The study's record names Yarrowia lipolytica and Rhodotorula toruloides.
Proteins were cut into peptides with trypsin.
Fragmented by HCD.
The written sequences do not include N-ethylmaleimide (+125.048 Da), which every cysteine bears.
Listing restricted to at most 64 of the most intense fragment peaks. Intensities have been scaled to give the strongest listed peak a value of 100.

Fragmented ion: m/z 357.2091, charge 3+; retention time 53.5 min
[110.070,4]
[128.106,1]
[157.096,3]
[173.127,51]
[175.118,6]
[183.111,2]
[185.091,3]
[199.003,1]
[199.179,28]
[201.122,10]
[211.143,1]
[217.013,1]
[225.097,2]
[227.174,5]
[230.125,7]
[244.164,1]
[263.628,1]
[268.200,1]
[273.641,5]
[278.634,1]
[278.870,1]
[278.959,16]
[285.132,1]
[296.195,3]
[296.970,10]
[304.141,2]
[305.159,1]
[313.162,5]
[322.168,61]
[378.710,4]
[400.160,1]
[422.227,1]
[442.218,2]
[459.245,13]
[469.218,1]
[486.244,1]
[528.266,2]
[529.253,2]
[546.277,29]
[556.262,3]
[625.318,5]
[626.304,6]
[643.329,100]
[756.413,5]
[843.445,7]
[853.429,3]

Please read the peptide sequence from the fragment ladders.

The 3+ precursor at m/z 357.2091 corresponds to a neutral mass of 1068.605 Da.

From a start of water plus a proton (19.018), the y ions read from the C-terminal end:
y1 175.118: +156.100 = R
y3 459.245: +284.127 = maybe F + H; order not shown
y4 546.277: +87.032 = S
y5 643.329: +97.052 = P
y6 756.413: +113.084 = L/I
y7 843.445: +87.032 = S
Beyond the last y ion, up to the whole peptide (MH+): 226.17 = a gap consistent with L/I + L/I

Combined: {226.17}SLPS{284.127}R. These steps give only the mass of each gap. Read L as L or I.

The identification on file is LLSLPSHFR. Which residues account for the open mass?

LL weighs 226.168, for the gap of 226.17.
HF weighs 284.127, for the gap of 284.127.
Its calculated mass is 1068.608 Da, and the precursor gives 1068.605.

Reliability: confident
Fragment annotation: immonium H (110.070), int(PS-CO) (157.096), int(LS-CO) (173.127), y1 (175.118), int(LS-H2O) (183.111), int(PS) (185.091), a2 (199.179), int(LS) (201.122), int(LP) (211.143), int(SH) (225.097), b2 (227.174), y3²⁺ (230.125), y4²⁺ (273.641), int(HF) (285.132), b3-H2O (296.195), y2-NH3 (305.159), y5-H2O²⁺ (313.162), y5²⁺ (322.168), y6²⁺ (378.710), y7²⁺ (422.227), y3-NH3 (442.218), y3 (459.245), int(PSHF) (469.218), y4-H2O (528.266), y4-NH3 (529.253), y4 (546.277), y5-H2O (625.318), y5-NH3 (626.304), y5 (643.329), y6 (756.413), y7 (843.445)